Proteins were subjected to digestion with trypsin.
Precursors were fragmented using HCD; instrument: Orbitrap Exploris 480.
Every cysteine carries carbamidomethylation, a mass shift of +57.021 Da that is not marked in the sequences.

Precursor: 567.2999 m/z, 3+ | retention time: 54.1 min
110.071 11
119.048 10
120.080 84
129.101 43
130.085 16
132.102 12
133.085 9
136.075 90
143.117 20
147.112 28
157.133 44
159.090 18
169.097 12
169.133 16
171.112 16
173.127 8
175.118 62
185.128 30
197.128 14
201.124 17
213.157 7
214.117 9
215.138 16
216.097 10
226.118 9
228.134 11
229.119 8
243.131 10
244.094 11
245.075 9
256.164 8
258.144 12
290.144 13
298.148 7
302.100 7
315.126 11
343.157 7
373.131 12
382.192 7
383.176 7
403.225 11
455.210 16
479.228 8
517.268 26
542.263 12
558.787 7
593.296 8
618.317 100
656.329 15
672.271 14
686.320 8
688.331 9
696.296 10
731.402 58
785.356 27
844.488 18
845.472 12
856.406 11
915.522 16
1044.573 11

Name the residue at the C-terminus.
R = arginine.

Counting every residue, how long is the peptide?
Peptide length = 16 residues.

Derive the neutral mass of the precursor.
Taking the proton mass 1.00728 off the m/z and then multiplying by 3 gives 1698.878 Da.

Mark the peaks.
175.118 [y1 +R], 290.144 [y2 +D], 403.225 [y3 +I], 517.268 [y4 +N], 618.317 [y5 +T], 731.402 [y6 +I], 844.488 [y7 +L], 915.522 [y8 +A], 1044.573 [y9 +E], 185.128 [b2 +LA], 256.164 [b3 +A], 656.329 [b7], 785.356 [b8 +E], 856.406 [b9 +A], 157.133 [a2], 315.126 [internal-AAGD], 343.157 [internal-NID], 373.131 [internal-AGDE]

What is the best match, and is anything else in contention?
* LAAGDEVEALITNIDR - almost certain

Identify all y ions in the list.
y1, y2, y3, y4, y5, y6, y7, y8 and y9.

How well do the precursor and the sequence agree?
Taking 567.3002 as the calculated m/z, the error equals -0.6 ppm.

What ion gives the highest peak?
m/z 618.317 is identified as y5, representing the last 5 residues (TNIDR), charge 1+.

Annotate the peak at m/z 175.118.
Ion y1 is the peak at m/z 175.118: the last residue (R), charge 1+.